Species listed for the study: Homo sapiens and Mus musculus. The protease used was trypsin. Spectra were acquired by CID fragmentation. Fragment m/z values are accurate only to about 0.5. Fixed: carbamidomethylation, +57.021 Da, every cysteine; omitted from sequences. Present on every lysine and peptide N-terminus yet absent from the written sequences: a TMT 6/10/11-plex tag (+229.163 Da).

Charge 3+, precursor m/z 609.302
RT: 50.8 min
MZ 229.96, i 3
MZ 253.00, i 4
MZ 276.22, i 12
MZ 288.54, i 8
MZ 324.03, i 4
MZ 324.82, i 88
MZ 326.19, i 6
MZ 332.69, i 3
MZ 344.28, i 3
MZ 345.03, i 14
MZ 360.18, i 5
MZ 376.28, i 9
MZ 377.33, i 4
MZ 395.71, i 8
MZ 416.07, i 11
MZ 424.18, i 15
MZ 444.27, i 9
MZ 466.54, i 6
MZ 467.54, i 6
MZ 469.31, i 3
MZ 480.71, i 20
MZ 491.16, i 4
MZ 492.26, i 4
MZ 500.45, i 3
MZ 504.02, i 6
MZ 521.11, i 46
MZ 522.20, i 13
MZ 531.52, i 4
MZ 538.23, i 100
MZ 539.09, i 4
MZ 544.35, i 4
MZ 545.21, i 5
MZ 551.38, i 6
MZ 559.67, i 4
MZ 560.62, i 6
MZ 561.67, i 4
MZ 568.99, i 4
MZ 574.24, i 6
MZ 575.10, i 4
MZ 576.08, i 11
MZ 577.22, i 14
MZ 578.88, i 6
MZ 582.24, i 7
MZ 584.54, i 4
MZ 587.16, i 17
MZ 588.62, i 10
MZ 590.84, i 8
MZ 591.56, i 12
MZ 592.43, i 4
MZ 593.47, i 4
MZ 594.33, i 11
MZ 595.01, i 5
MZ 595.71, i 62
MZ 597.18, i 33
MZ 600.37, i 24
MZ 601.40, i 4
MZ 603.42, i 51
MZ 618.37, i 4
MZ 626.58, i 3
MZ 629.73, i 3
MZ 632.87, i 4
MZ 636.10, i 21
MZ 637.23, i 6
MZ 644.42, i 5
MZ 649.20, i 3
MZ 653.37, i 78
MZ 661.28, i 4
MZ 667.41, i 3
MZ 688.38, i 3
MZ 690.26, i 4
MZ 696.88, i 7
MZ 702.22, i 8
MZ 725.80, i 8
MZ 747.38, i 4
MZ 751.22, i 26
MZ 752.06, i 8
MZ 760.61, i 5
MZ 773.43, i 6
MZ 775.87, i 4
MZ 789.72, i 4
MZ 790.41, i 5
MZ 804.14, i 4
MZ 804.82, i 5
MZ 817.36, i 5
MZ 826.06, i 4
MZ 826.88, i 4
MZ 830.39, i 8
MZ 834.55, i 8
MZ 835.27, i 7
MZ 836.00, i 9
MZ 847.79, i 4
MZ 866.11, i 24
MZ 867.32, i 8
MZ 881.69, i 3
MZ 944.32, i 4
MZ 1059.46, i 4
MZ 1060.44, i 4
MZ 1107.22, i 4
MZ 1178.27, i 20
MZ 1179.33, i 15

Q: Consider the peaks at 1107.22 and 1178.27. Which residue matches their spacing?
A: The gap equals 71.05 and corresponds to alanine (A), which has a residue mass of 71.04.

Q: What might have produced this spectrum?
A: RFDAAGLDDDSTGTR 99%

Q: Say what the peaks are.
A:
276.22	y2
324.82	b3 2+
376.28	y7 2+
416.07	y4-H2O
424.18	b6 2+
480.71	b7 2+
521.11	y5
522.20	y5 13C
538.23	b8 2+
587.16	b9-NH3 2+ or b9-H2O 2+
595.71	b9 2+
603.42	prec-H2O 3+
636.10	y6
637.23	y6 13C
653.37	b10 2+
751.22	y7
752.06	y7 13C
790.41	b5
866.11	y8
1107.22	y11
1178.27	y12
1179.33	y12 13C

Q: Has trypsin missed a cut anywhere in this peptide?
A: 1 missed: after R1.